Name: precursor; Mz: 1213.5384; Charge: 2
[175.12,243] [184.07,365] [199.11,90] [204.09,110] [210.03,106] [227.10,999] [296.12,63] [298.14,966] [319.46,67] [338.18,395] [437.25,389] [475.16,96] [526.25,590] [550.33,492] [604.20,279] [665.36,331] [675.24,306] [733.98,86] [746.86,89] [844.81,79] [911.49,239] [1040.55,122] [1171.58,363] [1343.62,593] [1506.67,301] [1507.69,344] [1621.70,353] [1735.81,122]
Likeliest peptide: C(+57.02)SFPEALDYGDMEFVDIVYR
Confidence in the match: firm
PTMs: carbamidomethylation on C1
Chemical formula: C109H156N24O35S2
Calculated monoisotopic mass: 2425.0606 Da
Matched intensity: 74%
Backbone bonds with an ion: 10 of 19
Source protein: Beta-2-glycoprotein 1 (APOH, C0H7U1)
Precursor neutral mass: 2425.062 Da
Fragment annotation: 175.12 y1; 199.11 internal PE-CO; 227.10 internal PE; 298.14 internal PEA; 338.18 y2; 437.25 y3; 526.25 internal PEALD; 550.33 y4; 665.36 y5; 911.49 y7; 1171.58 y9; 1343.62 y11; 1506.67 y12; 1621.70 y13

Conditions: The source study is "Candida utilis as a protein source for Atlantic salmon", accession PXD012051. The sample is from Salmo salar. The protease used was trypsin. Analysis was carried out on Q Exactive.